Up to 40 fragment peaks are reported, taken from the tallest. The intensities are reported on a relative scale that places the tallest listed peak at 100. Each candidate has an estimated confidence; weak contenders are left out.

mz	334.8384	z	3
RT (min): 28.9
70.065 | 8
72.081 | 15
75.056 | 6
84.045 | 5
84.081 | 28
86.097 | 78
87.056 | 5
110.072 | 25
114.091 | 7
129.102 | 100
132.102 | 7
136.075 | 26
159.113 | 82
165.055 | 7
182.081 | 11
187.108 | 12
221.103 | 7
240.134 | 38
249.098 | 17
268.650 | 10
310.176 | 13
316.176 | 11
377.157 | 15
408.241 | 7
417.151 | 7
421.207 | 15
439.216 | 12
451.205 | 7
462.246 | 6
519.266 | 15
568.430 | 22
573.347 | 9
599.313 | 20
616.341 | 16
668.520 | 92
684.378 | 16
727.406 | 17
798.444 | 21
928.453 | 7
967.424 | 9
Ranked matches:
1. GQHAGLEKY: almost certain
Mods: none | Elemental formula: C44H67N13O14 | Calculated mass: 1001.4930 Da | Precursor mass error: +0.3 ppm | Species: Homo sapiens | Observed mass: 1001.493 Da | Residues whose order the peaks leave open: G1-G5
Assigned peaks:
mz,ion
86.097,L/I immonium
84.081,K-NH3 immonium
136.075,Y immonium
110.072,H immonium
421.207,y3-H2O
377.157,b4-NH3
310.176,y2
439.216,y3
182.081,y1
451.205,b5
928.453,y8-NH3
84.045,E-H2O immonium

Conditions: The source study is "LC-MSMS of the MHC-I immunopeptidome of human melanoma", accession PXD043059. Taxonomy: Homo sapiens. The study maps the MHC class I immunopeptidome of human melanoma to identify tumor antigens for immunotherapy. HLA class I-bound peptides were immunopurified and sequenced by LC-MS/MS, and the peptides were identified against sample-specific databases built from RNA-sequencing. The deposited runs come from several melanoma samples (cell lines or tumor tissues), each injected once or twice, with no treatment groups. These are peptides measured without any protease digest. These spectra were measured on orbitrap.